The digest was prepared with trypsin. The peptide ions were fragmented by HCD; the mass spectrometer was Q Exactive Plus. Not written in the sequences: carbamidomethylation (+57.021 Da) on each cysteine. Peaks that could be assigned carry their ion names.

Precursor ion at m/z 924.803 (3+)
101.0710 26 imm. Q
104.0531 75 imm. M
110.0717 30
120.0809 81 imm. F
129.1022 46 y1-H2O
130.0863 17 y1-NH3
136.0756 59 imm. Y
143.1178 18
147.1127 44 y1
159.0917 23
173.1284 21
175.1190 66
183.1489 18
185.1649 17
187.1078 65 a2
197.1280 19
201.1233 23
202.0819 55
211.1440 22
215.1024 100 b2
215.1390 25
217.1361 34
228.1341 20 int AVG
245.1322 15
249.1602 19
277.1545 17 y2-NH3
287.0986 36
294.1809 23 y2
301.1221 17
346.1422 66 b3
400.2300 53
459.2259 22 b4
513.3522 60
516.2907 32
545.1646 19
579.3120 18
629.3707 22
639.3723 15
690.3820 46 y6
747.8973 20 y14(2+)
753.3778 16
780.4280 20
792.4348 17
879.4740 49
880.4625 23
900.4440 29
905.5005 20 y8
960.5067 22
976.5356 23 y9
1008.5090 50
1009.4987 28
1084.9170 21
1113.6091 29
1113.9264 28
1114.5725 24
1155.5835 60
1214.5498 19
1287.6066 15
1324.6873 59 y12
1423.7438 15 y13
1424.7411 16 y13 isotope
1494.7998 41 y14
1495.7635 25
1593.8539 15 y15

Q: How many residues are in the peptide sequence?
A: 25 residues.

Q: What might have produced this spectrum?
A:
1. DVMLENYSNLVAVGYQASKPDALFK (prob. 99%)

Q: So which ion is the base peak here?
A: m/z 215.1024 is identified as b2, representing the first 2 residues (DV), charge 1+.

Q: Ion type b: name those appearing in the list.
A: b2, b3 and b4.

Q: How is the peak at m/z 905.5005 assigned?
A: m/z 905.5005, ion y8, the last 8 residues (SKPDALFK), charge 1+.

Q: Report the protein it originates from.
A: Zinc finger protein 350 (ZNF350, Q9GZX5), residues 35 to 59.